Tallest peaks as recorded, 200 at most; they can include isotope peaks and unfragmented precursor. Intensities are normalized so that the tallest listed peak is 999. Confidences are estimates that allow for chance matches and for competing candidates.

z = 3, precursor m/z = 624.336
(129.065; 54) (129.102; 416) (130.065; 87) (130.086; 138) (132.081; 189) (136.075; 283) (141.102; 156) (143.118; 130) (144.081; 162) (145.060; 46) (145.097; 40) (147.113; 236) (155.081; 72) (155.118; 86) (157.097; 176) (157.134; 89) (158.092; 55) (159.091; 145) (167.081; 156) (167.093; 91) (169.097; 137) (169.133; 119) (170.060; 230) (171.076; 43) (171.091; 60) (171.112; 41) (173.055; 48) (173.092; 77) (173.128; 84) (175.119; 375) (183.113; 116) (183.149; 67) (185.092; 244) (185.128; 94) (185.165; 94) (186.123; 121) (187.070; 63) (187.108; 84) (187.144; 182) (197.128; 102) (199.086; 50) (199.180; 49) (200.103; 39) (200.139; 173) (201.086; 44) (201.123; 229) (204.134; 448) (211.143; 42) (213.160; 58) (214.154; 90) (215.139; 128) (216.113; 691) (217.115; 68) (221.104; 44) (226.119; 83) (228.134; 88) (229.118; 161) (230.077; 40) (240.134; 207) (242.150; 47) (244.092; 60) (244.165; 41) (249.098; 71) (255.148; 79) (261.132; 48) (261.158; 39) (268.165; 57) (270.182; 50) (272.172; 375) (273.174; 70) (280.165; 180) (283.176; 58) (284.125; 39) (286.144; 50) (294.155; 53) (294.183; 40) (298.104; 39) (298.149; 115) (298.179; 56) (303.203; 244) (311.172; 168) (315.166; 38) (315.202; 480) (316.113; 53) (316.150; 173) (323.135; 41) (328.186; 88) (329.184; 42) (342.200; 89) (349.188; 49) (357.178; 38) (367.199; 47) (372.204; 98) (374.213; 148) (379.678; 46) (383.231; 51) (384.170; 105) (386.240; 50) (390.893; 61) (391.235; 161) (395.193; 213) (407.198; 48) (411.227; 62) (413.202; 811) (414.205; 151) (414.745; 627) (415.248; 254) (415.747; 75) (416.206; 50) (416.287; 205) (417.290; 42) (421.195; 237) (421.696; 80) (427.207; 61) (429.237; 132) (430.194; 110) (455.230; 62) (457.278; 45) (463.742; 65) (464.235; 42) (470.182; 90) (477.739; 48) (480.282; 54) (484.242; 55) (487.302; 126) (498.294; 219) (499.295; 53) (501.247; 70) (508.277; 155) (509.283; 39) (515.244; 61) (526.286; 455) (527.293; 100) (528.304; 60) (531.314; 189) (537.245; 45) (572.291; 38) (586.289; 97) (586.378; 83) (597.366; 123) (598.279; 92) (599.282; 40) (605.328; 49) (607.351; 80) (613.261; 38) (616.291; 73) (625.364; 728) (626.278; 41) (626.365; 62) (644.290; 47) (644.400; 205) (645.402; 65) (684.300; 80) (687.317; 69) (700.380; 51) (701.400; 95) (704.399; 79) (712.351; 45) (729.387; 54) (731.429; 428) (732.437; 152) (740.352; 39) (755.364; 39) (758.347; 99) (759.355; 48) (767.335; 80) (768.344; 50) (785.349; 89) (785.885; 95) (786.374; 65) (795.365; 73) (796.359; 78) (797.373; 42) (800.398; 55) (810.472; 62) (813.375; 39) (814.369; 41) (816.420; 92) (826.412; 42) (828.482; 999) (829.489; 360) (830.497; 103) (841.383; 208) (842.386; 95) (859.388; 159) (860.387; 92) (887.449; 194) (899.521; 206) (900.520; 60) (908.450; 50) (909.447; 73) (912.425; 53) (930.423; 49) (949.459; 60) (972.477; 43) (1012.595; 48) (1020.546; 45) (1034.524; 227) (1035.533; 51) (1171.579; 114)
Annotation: 147.113 -> y1; 204.134 -> y2; 303.203 -> y3; 416.287 -> y4; 531.314 -> y5; 644.400 -> y6; 731.429 -> y7; 828.482 -> y8; 414.745 -> y8++; 899.521 -> y9; 1012.595 -> y10; 372.204 -> b2; 501.247 -> b3; 758.347 -> b6; 379.678 -> b6++; 859.388 -> b7; 972.477 -> b8; 129.102 -> y1-H2O; 130.086 -> y1-NH3; 186.123 -> y2-H2O; 187.108 -> y2-NH3; 810.472 -> y8-H2O; 498.294 -> y10-NH3++; 841.383 -> b7-H2O; 421.195 -> b7-H2O++; 477.739 -> b8-H2O++; 216.113 -> a1; 270.182 -> int. LVG; 280.165 -> int. PSL-H2O; 298.104 -> int. EGE-H2O; 298.179 -> int. PSL; 315.166 -> int. KEG; 316.113 -> int. EGE; 316.150 -> int. SLD; 328.186 -> int. DLV; 342.200 -> int. LDL; 383.231 -> int. TLAP; 413.202 -> int. PSLD; 429.237 -> int. SLDL; 526.286 -> int. PSLDL; 159.091 -> imm. W; 217.115 -> a1 M+1; 414.205 -> int. PSLD M+1; 415.248 -> y8++ M+1; 415.747 -> y8++ M+2; 417.290 -> y4 M+1; 421.696 -> b7-H2O++ M+1; 527.293 -> int. PSLDL M+1; 645.402 -> y6 M+1; 732.437 -> y7 M+1; 759.355 -> b6 M+1; 829.489 -> y8 M+1; 830.497 -> y8 M+2; 842.386 -> b7-H2O M+1; 860.387 -> b7 M+1; 900.520 -> y9 M+1
Rank 1: [Carbamidomethyl]-WKEGEATLAPSLDLVGK (confidence 0.60); else WK[Carbamidomethyl]EGEATLAPSLDLVGK (confidence 0.10)
The fragments leave the site open.
Measured neutral mass: 1869.986 Da

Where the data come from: The sample material stems from Escherichia coli. Protease for the digest: trypsin. Mass spectrometer Q Exactive, fragmentation HCD.